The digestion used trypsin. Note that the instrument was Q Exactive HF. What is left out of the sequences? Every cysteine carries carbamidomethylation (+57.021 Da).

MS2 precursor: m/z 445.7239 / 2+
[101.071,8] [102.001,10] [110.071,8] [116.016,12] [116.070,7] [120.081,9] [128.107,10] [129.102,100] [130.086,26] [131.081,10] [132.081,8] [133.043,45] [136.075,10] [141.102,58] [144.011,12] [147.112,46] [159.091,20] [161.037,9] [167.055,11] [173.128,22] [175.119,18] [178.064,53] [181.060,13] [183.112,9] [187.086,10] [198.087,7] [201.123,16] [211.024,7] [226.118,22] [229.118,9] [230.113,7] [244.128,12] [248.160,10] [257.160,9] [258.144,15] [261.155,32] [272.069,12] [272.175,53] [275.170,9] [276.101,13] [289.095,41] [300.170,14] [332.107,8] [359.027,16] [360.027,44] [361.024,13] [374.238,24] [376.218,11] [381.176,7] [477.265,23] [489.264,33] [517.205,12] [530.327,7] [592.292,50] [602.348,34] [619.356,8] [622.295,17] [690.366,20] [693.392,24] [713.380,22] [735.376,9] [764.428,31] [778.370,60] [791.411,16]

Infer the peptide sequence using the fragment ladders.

The 2+ precursor at m/z 445.7239 corresponds to a neutral mass of 889.433 Da.

y series, read from the C-terminus, starting from water plus a proton (19.018):
y1 147.112: +128.094 = K
y2 261.155: +114.043 = N
y3 374.238: +113.083 = L/I
y4 489.264: +115.026 = D
y5 602.348: +113.084 = L/I
Intact peptide (MH+) less the final y ion: 288.09 = possibly C(+57.02) + Q (order not shown)

The b-ion series, read from the N-terminus, with a start of 1.007 (one proton):
b2 289.095: +288.088 = possibly C(+57.02) + Q (order not shown)
b4 517.205: +228.110 = possibly D + L/I, or E + V, or M + P (order not shown)
From the final b ion to the whole peptide (MH+ minus water): 355.22 = an unassigned stretch

Putting the steps together: (288.088 Da)LDLNK. This is not a full sequence. L is written for L/I.

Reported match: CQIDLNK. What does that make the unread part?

288.088 = C[Carbamidomethyl]Q (calculated 288.089)
Total: 889.433 Da calculated, 889.433 Da from the precursor.

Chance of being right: 99%
Assigned peaks:
y1 147.112
y2 261.155
y3 374.238
y4 489.264
y5 602.348
b2 289.095
b4 517.205
y1-H2O 129.102
y1-NH3 130.086
y2-NH3 244.128
y6-NH3 713.380
b2-NH3 272.069
a1 133.043
immonium Q 101.071